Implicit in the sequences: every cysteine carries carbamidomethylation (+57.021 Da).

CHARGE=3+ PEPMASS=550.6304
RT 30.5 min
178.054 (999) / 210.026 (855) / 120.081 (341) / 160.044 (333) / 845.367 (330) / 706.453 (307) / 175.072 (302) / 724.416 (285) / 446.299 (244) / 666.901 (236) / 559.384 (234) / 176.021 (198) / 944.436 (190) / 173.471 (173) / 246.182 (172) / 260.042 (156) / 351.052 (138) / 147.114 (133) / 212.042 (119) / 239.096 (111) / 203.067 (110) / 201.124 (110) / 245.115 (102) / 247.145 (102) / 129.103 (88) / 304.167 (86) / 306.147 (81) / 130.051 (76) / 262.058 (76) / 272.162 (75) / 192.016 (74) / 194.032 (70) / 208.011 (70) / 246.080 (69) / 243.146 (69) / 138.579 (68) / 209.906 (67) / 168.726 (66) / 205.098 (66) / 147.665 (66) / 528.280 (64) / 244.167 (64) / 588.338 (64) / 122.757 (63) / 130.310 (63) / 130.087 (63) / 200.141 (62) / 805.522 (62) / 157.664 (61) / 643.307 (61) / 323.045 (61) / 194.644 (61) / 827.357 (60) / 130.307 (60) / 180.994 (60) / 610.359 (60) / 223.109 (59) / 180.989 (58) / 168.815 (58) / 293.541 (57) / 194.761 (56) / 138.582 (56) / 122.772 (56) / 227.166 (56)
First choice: DSDIREEVFLSIVK (99%)
Modifications: none
Calculated mass: 1648.8672 Da
Precursor mass error: +1.3 ppm
Cleavages seen: 9 of 13
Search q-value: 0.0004
Protein match: Putative ABC-type transport system (ATPase component) (KsCSTR_20420, Q1Q2T1)
Neutral mass: 1648.869 Da
Order not shown by the fragments: D1-S2, R5-E7, S11-I12
Fragment assignments:
147.114 → y1
246.182 → y2
446.299 → y4
559.384 → y5
706.453 → y6
805.522 → y7
610.359 → y10(2+)
666.901 → y11(2+)
724.416 → y12(2+)
203.067 → b2
845.367 → b7
944.436 → b8
129.103 → y1-H2O
130.087 → y1-NH3
827.357 → b7-H2O
175.072 → a2
528.280 → int IREE
120.081 → immonium F

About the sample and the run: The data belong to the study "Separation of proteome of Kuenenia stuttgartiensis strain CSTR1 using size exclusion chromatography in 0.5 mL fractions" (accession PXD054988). Sample organism: Candidatus Kuenenia stuttgartensis. The sample: run type: fraction series; strain: CSTR1; material: cell extract; extract: size exclusion fraction F4 (0.5 mL); fraction: F4. Digestion of the proteins employed trypsin. Setup: Orbitrap Fusion, HCD.